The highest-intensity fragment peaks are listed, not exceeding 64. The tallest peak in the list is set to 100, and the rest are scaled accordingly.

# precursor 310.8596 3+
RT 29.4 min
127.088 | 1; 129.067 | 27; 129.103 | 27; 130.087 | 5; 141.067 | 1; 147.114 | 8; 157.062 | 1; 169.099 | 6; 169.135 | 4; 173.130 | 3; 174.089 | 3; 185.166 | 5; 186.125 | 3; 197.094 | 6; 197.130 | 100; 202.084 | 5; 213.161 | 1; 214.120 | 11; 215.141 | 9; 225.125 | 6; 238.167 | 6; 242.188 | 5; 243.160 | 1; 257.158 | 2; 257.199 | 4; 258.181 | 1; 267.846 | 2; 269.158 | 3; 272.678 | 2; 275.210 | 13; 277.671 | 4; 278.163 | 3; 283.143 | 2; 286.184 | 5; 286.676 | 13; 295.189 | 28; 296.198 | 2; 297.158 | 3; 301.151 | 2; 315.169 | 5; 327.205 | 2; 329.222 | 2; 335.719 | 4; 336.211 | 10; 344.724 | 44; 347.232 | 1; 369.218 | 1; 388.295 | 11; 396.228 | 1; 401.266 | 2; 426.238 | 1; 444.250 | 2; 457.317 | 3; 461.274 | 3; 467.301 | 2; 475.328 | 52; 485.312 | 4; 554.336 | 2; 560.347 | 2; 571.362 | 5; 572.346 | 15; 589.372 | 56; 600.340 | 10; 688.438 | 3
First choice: EIVNSLKK (prob. 0.99)
Modifications: none | Elemental formula: C41H75N11O13 | Error: +2.6 ppm | Intensity explained: 83% | Bond coverage: 7 of 7 | Source protein: Fibroleukin (FGL2, Q14314)
Fragment annotation: 197.130: y5(3+), 589.372: y5, 475.328: y4, 344.724: y6(2+), 295.189: y5(2+), 129.103: y1-H2O, 572.346: y5-NH3, 275.210: y2, 286.676: y5-NH3(2+), 214.120: int. VN, 388.295: y3, 336.211: y6-NH3(2+), 215.141: a2, 147.114: y1, 238.167: y4(2+), 225.125: b2-H2O, 315.169: int. NSL, 130.087: y1-NH3, 286.184: y5-H2O(2+), 571.362: y5-H2O, 242.188: int. LK, 185.166: int. IV-CO, 202.084: int. NS, 335.719: y6-H2O(2+), 257.199: y2-H2O, 174.089: int. NS-CO, 457.317: y4-H2O, 688.438: y6, 186.125: int. VN-CO, 297.158: int. NSL-H2O, 301.151: int. VNS, 327.205: int. IVN, 267.846: y7(3+), 329.222: int. SLK, 283.143: int. VNS-H2O, 401.266: y7(2+), 258.181: y2-NH3, 213.161: int. IV

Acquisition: The material is from Homo sapiens. Digested with trypsin. Fragmented using HCD.